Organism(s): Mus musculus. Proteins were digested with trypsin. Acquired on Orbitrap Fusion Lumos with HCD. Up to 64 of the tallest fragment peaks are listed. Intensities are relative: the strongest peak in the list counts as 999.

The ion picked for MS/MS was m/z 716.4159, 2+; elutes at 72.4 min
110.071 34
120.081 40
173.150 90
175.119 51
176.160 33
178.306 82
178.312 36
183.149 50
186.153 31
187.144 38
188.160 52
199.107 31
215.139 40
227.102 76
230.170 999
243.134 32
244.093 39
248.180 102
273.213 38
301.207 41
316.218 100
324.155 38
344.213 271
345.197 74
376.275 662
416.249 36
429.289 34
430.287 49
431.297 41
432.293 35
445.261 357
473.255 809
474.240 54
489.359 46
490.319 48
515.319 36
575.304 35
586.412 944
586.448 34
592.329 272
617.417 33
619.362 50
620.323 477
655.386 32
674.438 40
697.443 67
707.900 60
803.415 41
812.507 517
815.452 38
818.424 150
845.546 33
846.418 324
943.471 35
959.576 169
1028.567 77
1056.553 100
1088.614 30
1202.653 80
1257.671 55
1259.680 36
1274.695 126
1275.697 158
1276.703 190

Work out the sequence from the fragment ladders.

The precursor ion at m/z 716.4159 carries charge 2+, so its neutral mass is 1430.817 Da.

The y-ion series, read from the C-terminus, with a start of 19.018 (water plus a proton):
y1 376.275: +357.257 = K(+229.16)
y2 489.359: +113.084 = L/I
y3 586.412: +97.053 = P
y5 812.507: +226.095 = a mass that would fit E + P
y6 959.576: +147.069 = F
y7 1088.614: +129.038 = E
Beyond the last y ion, up to the whole peptide (MH+): 343.21 = N with the terminal +229.16

Beginning at a proton (1.007), read the b ions from the N-terminus:
b1 344.213: +343.206 = N with the terminal +229.16
b2 473.255: +129.042 = E
b3 620.323: +147.068 = F
b5 846.418: +226.095 = a mass that would fit E + P
b6 943.471: +97.053 = P
b7 1056.553: +113.082 = L/I
Subtracting water and the last b ion from MH+: 357.26 = K(+229.16)

Sequence with mass gaps: [TMT6plex]-NEF[226.095 Da]PLK[TMT6plex]. Each L may be isoleucine.

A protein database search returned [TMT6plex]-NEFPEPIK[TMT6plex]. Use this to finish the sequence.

226.095 = PE (calculated 226.095)
Peptide mass: 1430.818 Da (calculated).

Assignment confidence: 99%
Matched peaks: 376.275 [y1] | 489.359 [y2] | 586.412 [y3] | 812.507 [y5] | 959.576 [y6] | 1088.614 [y7] | 344.213 [b1] | 473.255 [b2] | 620.323 [b3] | 846.418 [b5] | 943.471 [b6] | 1056.553 [b7] | 697.443 [y4-H2O] | 316.218 [a1] | 445.261 [a2] | 592.329 [a3] | 818.424 [a5] | 1028.567 [a7] | 707.900 [precursor-NH3^2+] | 199.107 [int PE-CO] | 227.102 [int PE] | 324.155 [int PEP] | 120.081 [immonium F] | 230.170 [tag ion]